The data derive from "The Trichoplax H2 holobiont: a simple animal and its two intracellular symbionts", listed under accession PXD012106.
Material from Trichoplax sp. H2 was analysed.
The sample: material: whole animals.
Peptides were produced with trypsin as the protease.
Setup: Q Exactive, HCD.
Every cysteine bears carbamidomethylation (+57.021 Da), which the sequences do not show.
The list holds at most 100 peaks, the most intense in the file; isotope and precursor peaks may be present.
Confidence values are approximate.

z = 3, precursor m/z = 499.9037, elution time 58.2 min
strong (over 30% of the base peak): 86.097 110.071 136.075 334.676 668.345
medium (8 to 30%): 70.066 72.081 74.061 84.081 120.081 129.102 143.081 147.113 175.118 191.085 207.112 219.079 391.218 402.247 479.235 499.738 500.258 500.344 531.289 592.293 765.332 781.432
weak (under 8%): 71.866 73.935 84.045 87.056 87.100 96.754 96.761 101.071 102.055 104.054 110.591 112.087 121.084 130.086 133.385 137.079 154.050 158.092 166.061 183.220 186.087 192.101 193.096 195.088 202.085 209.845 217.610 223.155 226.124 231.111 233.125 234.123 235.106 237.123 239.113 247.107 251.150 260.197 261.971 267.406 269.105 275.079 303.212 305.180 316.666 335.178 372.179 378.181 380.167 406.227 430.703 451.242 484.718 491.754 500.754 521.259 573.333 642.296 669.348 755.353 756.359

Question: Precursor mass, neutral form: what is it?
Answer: 1496.689 Da, which is the difference m/z − 1.00728 multiplied by 3.

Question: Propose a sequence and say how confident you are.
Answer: HGQGVYTYADTGTK (confidence 0.99)

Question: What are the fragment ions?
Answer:
72.08 → V immonium
74.06 → y1²⁺
84.05 → Q-NH3 immonium
84.08 → K-NH3 immonium
101.07 → Q immonium
110.07 → H immonium
129.10 → y1-H2O
130.09 → y1-NH3
136.08 → Y immonium
137.08 → Y immonium iso1
147.11 → y1
195.09 → b2
231.11 → b5-H2O²⁺
305.18 → y3
372.18 → b7²⁺
378.18 → y7²⁺
380.17 → b4
406.23 → y4
451.24 → a5
479.24 → b5
521.26 → y5
592.29 → y6
642.30 → b6
755.35 → y7
756.36 → y7 iso1
Another precursor seems to contribute: SMIHELNR, charge 2, m/z 500.26; its peaks: y1 175.12, b2 219.08, y3 402.25, y4 531.29, y5 668.35, y6 781.43